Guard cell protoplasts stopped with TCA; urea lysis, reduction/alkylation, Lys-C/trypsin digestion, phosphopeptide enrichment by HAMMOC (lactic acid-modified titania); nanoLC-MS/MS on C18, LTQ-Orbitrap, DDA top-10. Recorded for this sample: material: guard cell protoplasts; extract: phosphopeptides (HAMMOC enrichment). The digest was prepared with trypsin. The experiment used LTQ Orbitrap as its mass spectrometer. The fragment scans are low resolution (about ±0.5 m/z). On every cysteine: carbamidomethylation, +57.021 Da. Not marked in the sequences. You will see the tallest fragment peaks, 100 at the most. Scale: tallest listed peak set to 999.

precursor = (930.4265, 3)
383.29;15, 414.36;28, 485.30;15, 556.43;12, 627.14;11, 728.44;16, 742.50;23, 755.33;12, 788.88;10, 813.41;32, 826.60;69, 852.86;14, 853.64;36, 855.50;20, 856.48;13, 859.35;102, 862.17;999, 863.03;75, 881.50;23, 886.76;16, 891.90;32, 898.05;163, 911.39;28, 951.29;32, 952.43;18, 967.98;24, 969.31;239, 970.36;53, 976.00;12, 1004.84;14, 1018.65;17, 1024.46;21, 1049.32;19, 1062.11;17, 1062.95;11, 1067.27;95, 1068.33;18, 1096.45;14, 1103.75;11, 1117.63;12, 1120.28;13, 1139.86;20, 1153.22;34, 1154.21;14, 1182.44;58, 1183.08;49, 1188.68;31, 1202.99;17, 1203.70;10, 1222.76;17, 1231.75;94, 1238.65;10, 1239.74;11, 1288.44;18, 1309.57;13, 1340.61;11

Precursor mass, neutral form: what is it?
2788.258 Da, which is the difference m/z − 1.00728 multiplied by 3.

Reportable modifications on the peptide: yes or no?
Yes, the following: phosphorylation on S5.

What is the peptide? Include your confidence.
DVIGS[Phospho]DDEGVPGIDHNAYLDAAAPGIK (confident)

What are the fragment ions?
414.36 y4 | 742.50 y8 | 826.60 y25-98^3 | 855.50 y9 | 856.48 y9 iso1 | 859.35 y25^3 | 862.17 y17^2 | 898.05 parent-98^3 | 911.39 b8 | 967.98 b18^2 | 969.31 b10-98 | 970.36 b10-98 iso1 | 1024.46 b19^2 | 1067.27 b10 | 1068.33 b10 iso1 | 1139.86 b23-98^2 | 1153.22 b22^2 | 1231.75 y24^2

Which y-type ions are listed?
y4, y8, y9, y17, y24 and y25.